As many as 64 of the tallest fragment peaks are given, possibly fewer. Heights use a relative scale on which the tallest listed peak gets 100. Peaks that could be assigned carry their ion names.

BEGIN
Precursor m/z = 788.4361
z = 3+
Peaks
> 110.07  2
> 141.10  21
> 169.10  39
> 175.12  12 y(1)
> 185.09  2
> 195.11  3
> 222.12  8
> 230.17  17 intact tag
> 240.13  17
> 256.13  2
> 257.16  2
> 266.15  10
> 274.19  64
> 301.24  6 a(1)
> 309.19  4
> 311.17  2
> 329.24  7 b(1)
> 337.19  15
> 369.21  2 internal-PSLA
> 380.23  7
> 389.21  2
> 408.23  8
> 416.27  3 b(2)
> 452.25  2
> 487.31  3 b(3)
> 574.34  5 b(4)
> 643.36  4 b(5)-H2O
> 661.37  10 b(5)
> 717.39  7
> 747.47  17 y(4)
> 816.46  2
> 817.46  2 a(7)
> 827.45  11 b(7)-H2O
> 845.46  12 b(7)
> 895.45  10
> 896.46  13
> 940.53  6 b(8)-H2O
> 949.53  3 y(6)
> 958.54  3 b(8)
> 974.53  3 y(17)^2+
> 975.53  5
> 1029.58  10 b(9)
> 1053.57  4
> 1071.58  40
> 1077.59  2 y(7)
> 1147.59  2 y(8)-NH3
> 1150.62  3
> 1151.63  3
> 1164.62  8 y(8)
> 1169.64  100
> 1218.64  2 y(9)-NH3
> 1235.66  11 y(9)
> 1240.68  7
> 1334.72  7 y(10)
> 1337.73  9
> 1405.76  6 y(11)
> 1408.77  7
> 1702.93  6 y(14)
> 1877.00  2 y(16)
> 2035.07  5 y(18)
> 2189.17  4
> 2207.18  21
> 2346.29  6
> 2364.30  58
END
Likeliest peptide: (tmt)-VSASSPSLAVASQSDSK(tmt)QR [very strong, 99%]
Error: +0.3 ppm
Intensity explained: 27%
Bond coverage: 14 of 18
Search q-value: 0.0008
From protein: Glucocorticoid receptor (NR3C1, P04150)
Species: Homo sapiens
Observed mass: 2362.286 Da
Order not fixed by the main ion series: P6-S7, S14-D15, S16-Q18

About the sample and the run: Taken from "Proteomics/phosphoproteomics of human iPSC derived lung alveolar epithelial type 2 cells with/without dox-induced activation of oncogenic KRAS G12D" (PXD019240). Sampled organism(s): Homo sapiens. Sample details: strain: iPSC line with NKX2-1 GFP and SFTPC tdTomato reporters; material: iPSC-derived alveolar epithelial type 2 cells; genotype: doxycycline-inducible KRAS G12D in AAVS1; extract: whole proteome; tmt mix: doxycycline vs vehicle. Protease for the digest: trypsin. For these measurements the instrument was Q Exactive HF-X. Processing: isotope clusters collapsed and converted to charge 1; other peaks left as measured.